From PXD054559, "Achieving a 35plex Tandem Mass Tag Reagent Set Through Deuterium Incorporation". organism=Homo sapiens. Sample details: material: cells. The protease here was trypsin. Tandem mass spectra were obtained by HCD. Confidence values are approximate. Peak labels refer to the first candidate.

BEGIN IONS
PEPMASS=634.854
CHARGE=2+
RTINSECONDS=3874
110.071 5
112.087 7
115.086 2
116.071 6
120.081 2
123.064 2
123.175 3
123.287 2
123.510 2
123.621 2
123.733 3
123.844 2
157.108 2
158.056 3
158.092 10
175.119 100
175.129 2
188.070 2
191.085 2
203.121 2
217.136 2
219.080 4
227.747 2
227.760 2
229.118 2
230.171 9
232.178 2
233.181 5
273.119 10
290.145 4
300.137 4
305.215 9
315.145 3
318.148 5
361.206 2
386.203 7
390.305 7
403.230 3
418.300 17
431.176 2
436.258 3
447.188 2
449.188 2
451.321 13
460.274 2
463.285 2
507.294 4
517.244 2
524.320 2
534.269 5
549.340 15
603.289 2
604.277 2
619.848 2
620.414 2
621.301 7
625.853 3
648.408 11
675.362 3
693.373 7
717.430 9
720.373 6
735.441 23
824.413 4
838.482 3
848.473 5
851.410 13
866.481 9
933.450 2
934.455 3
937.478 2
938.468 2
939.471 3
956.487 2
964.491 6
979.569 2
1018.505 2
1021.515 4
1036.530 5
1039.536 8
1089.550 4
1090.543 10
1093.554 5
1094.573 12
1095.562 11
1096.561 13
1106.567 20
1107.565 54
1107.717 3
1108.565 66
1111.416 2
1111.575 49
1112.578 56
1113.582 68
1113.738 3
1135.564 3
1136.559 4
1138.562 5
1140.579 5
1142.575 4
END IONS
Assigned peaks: 112.087 immonium R-NH3 | 157.108 y1-H2O | 158.092 y1-NH3 | 175.119 y1 | 273.119 y2-NH3 | 290.145 y2 | 300.137 int. MVS-H2O | 305.215 cleaved tag | 318.148 int. MVS | 386.203 y3-NH3 | 390.305 a1 | 403.230 y3 | 418.300 b1 | 447.188 int. SMLD | 449.188 int. MVSM | 517.244 y4-NH3 | 534.269 y4 | 549.340 b2 | 603.289 y5-H2O | 604.277 y5-NH3 | 620.414 a3 | 621.301 y5 | 625.853 parent-H2O^2 | 648.408 b3 | 717.430 b4-H2O | 720.373 y6 | 735.441 b4 | 838.482 a5 | 848.473 b5-H2O | 851.410 y7 | 866.481 b5 | 979.569 b6
ID: [TMTpro]-LMVSMLDR, 0.99
Mods: a TMTpro tag on the N-terminus
Chemical formula: C48[13C]7H98N12[15N]2O15S2
Intensity explained: 36%
Bond coverage: 7 of 7
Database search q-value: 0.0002
Protein match: Sorcin (SRI, P30626)
Location: 77-84
Neutral mass: 1267.693 Da
Residues whose order the peaks leave open: none